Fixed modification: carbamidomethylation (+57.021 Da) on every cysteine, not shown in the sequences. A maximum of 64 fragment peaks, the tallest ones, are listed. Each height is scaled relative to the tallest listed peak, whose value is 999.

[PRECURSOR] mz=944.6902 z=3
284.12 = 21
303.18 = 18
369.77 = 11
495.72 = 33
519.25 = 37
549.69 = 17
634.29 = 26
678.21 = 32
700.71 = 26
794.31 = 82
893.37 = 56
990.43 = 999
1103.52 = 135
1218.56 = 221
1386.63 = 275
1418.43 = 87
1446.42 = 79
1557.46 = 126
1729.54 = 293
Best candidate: ATCCDDHEHCCPADLPVCDTDAGR
Reliability: 90%
Mods: only the fixed ones | Elemental formula: C108H166N36O44S5 | Calculated monoisotopic mass: 2831.0462 Da | Precursor error: +0.9 ppm | Explained intensity: 92% | Bonds covered: 9 of 23 | Species: Chlamydomonas reinhardtii
Annotated peaks:
284.12 = 21 <internal PAD>
303.18 = 18 <y3+>
369.77 = 11 <none>
495.72 = 33 <y9++>
519.25 = 37 <y5+>
549.69 = 17 <none>
634.29 = 26 <y6+>
678.21 = 32 <none>
700.71 = 26 <none>
794.31 = 82 <y7+>
893.37 = 56 <y8+>
990.43 = 999 <y9+>
1103.52 = 135 <y10+>
1218.56 = 221 <y11+>
1386.63 = 275 <y13+>
1418.43 = 87 <a11+>
1446.42 = 79 <b11+>
1557.46 = 126 <none>
1729.54 = 293 <b14+>

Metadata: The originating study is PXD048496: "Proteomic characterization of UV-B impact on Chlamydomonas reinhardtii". organism=Chlamydomonas reinhardtii. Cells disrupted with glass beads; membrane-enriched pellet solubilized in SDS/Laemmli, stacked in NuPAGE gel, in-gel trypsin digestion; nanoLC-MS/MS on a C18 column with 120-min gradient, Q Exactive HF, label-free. The sample: material: cells, membrane-enriched pellet; treatment: control (UV-B blocked); time: 16 h; medium: High Salt Medium. Proteolytic enzyme: trypsin. For these measurements the instrument was Q Exactive HF.